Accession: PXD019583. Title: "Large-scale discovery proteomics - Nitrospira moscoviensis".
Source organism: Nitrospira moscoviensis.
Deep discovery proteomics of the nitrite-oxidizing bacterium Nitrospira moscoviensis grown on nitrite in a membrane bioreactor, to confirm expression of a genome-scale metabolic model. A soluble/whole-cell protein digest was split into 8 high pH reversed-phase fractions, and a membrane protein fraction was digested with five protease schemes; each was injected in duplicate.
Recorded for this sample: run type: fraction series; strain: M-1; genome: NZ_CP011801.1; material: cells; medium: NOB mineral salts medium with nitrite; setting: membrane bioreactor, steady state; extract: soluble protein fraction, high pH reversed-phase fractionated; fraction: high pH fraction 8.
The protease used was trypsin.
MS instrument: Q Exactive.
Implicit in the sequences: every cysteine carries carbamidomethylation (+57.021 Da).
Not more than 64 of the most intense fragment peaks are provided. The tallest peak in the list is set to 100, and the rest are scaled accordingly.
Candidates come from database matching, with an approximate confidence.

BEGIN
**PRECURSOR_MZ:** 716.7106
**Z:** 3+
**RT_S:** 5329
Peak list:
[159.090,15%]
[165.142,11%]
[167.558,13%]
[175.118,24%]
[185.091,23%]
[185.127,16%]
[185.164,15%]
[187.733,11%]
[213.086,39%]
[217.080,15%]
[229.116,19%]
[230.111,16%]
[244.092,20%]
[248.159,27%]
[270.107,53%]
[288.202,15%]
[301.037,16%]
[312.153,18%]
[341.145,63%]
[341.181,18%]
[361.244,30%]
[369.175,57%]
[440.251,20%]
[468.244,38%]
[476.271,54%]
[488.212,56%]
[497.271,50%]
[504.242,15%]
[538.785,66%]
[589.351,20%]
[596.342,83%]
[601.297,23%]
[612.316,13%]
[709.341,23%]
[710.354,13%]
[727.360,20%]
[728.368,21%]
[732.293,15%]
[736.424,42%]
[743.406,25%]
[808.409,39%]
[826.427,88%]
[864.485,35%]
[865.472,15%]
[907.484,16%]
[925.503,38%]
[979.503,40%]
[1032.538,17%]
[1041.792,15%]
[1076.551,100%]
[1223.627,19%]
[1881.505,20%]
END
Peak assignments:
ion	m/z
y9	1076.551
b8	826.427
y9²⁺	538.785
internal PDQ	341.145
internal PGDV	369.175
internal FPDQ	488.212
y4	476.271
internal PGD	270.107
y6	736.424
y8	979.503
b8-H2O	808.409
internal PD	213.086
internal PGDVV	468.244
b9	925.503
y7	864.485
y3	361.244
y2	248.159
internal PDQFI	601.297
internal PD-CO	185.091
b7-H2O	709.341
y5	589.351
b7	727.360
internal DQ	244.092
b4-H2O	440.251
internal ID	229.116
y10	1223.627
b3-H2O	312.153
b9-H2O	907.484
b2	217.080
internal DQFI	504.242
y10²⁺	612.316
Ranked matches: {"ESIKPGDVVFPDQFIDLTK": "99%"}
Monoisotopic mass: 2147.1150 Da | Precursor error: -2.4 ppm | Bonds covered: 12 of 18 | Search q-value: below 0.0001 | Protein: S-methyl-5'-thioadenosine phosphorylase (mtnP, A0A0K2GHH8) | Order not fixed by the main ion series: E1-S2, I3-D7, T18-K19